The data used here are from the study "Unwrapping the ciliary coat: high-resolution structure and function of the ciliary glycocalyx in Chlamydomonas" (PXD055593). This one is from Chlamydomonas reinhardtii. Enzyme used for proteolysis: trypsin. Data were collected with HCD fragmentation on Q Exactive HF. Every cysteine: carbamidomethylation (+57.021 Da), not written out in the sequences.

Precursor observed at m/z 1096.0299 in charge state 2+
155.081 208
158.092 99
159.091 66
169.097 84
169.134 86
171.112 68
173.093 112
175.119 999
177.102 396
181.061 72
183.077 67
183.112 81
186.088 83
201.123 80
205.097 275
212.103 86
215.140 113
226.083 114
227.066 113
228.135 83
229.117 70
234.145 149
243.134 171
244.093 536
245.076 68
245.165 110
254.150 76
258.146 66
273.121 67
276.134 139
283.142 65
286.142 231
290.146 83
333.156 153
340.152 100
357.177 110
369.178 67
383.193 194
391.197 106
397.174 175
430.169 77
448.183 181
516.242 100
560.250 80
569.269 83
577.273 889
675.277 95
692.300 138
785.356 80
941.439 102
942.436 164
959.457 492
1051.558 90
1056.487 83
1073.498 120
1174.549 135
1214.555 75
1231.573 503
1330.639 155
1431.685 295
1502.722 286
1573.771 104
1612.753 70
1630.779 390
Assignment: GFQDLGAATVGTNPGLDWTDR
Probability correct: 99%
Alternatives: none
Theoretical neutral mass: 2190.0342 Da | Error: +5.1 ppm | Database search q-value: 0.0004 | Source protein: ABC transporter domain-containing protein (CHLRE_14g613950v5, A0A2K3CXF3) | Taxon: Chlamydomonas reinhardtii | Measured neutral mass: 2190.045 Da | Stretches of unproven order: G1-F2, P14-L16
Labelled peaks: 155.081 = int(PG); 158.092 = y1-NH3; 159.091 = imm W; 171.112 = int(LG); 173.093 = int(AT); 175.119 = y1; 177.102 = a2; 183.112 = int(TV-H2O); 201.123 = int(TV); 205.097 = b2; 212.103 = int(NP); 229.117 = int(DL); 244.093 = int(QD); 258.146 = int(TVG); 273.121 = y2-NH3; 276.134 = int(FQ); 286.142 = int(DLG); 290.146 = y2; 333.156 = b3; 357.177 = int(QDL); 383.193 = int(PGLD); 391.197 = y3; 430.169 = b4-H2O; 448.183 = b4; 516.242 = int(LDWT); 560.250 = y4-NH3; 569.269 = int(PGLDW); 577.273 = y4; 675.277 = y5-NH3; 692.300 = y5; 941.439 = y8-H2O; 942.436 = y8-NH3; 959.457 = y8; 1073.498 = y9; 1174.549 = y10; 1231.573 = y11; 1330.639 = y12; 1431.685 = y13; 1502.722 = y14; 1573.771 = y15; 1630.779 = y16